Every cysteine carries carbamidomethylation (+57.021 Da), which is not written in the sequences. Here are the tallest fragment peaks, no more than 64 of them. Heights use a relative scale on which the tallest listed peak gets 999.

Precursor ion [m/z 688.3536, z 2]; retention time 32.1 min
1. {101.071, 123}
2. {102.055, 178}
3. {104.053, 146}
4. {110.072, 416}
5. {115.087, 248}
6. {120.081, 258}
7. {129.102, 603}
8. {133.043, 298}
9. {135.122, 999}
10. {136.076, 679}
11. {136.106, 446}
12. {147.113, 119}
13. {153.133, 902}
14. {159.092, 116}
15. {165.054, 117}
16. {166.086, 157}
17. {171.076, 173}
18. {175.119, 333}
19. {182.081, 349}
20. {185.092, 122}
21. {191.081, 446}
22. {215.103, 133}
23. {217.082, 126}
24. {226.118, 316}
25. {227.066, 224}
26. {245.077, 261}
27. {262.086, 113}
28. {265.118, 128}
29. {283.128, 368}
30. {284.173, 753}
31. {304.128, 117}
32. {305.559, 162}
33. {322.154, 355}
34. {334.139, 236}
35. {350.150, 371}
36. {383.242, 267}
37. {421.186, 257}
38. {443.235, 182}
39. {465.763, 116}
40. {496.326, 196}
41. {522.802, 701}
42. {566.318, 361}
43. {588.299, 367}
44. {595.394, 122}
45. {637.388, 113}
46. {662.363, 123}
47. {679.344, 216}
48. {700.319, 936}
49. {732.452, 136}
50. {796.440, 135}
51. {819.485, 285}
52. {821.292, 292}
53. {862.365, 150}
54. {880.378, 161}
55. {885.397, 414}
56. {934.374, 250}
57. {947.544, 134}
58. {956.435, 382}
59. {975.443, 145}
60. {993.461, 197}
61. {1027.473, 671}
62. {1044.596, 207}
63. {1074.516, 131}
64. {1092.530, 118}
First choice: EDSPQSHVLVMK(+6.02)
How sure: very strong, 99%
Mods: a heavy SILAC label on K12
Matched intensity: 44%
Cleavages seen: 10 of 11
Source protein: Sodium/potassium-transporting ATPase subunit alpha-2 (Atp1a2, Q6PIE5)
Protein's organism: Mus musculus
Neutral mass: 1374.693 Da
Order taken from the database: E1-D2
Peak labels: 101.07 [imm(Q)], 102.06 [a1], 104.05 [imm(M)], 110.07 [imm(H)], 135.12 [y1-18], 136.11 [y1-17], 153.13 [y1], 217.08 [a2], 227.07 [b2-18], 245.08 [b2], 284.17 [y2], 383.24 [y3], 465.76 [y8-17^2], 496.33 [y4], 522.80 [y9^2], 566.32 [y10^2], 595.39 [y5], 662.36 [int PQSHVL], 679.34 [precursor-18^2], 732.45 [y6], 819.49 [y7], 862.37 [b8-18], 880.38 [b8], 947.54 [y8], 993.46 [b9], 1044.60 [y9], 1074.52 [b10-18], 1092.53 [b10]

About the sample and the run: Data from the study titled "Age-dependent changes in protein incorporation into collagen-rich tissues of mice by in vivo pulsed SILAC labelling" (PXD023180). The sample comes from Mus musculus. Sample conditions: treatment: pulsed SILAC heavy lysine diet. Digested with trypsin. Peptide fragmentation: HCD.